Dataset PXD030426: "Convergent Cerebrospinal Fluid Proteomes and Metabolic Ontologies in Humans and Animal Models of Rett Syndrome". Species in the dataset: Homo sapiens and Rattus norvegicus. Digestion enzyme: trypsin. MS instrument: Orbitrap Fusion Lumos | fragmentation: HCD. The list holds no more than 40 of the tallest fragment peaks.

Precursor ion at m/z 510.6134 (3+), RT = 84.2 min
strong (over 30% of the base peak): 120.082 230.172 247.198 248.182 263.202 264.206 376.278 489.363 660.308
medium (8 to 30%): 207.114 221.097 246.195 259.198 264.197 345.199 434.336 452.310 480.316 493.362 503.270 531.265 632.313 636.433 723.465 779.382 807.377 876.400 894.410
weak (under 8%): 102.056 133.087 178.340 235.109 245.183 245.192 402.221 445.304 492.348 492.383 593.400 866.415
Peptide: [+229.1629]-N[+0.9840]GEEFSFLK[+229.1629], probability 0.99
Modifications: a TMT 6/10/11-plex tag on the N-terminus, deamidation on N1 and a TMT 6/10/11-plex tag on K9
Elemental formula: C65[13C]8H110N12[15N]2O21
Monoisotopic mass: 1528.8179 Da
Mass error: +0.3 ppm
Matched intensity: 63%
Bonds covered: 8 of 8
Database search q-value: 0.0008
Protein match: Neuroserpin (SERPINI1, Q99574)
Species: Homo sapiens
Precursor neutral mass: 1528.818 Da
Ions assigned: y1 (376.278), y2 (489.363), y2++ (245.183), y3 (636.433), y4 (723.465), b1 (345.199), b2 (402.221), b3 (531.265), b4 (660.308), b5 (807.377), b6 (894.410), b6-H2O (876.400), a3 (503.270), a4 (632.313), a5 (779.382), a6 (866.415), int(FS-CO) (207.114), int(FS) (235.109), immonium E (102.056), immonium F (120.082), cleaved tag (230.172)